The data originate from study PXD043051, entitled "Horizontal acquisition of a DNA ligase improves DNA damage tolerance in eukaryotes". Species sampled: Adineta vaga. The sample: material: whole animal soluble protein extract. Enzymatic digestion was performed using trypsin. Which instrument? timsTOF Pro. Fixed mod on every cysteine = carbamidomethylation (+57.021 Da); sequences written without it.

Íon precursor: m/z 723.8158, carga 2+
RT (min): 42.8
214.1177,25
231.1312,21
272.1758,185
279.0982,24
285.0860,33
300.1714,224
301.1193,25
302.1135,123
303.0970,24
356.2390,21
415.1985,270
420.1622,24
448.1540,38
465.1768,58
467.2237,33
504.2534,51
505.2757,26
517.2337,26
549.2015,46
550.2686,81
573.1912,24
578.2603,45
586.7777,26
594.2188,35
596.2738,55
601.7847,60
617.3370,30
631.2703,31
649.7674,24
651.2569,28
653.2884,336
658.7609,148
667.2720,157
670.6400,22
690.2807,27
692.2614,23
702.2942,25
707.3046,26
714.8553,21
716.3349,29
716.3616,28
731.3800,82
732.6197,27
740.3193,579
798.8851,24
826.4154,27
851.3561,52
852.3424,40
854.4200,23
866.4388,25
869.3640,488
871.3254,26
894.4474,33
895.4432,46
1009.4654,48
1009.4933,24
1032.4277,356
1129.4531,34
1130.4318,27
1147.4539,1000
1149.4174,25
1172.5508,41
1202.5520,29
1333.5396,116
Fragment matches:
m/z 467.2237: y3 +YER
m/z 596.2738: y4 +E
m/z 653.2884: y5 +G
m/z 740.3193: y6 +S
m/z 869.3640: y7 +E
m/z 1032.4277: y8 +Y
m/z 1147.4539: y9 +D
m/z 1333.5396: y10 +W
m/z 667.2720: y10^2
m/z 300.1714: b2 +IW
m/z 415.1985: b3 +D
m/z 578.2603: b4 +Y
m/z 707.3046: b5 +E
m/z 851.3561: b7 +SG
m/z 852.3424: y7-NH3
m/z 1129.4531: y9-H2O
m/z 1130.4318: y9-NH3
m/z 658.7609: y10-NH3^2
m/z 272.1758: a2
m/z 550.2686: a4
m/z 279.0982: int. DY
m/z 302.1135: int. WD
m/z 465.1768: int. WDY
m/z 594.2188: int. WDYE
Likeliest peptide: IWDYESGEYER
Chance of being right: 99%
PTMs: none; Calculated mass: 1445.6099 Da; Intensity explained: 78%; Cleavages seen: 8 of 10; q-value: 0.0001; Precursor neutral mass: 1445.617 Da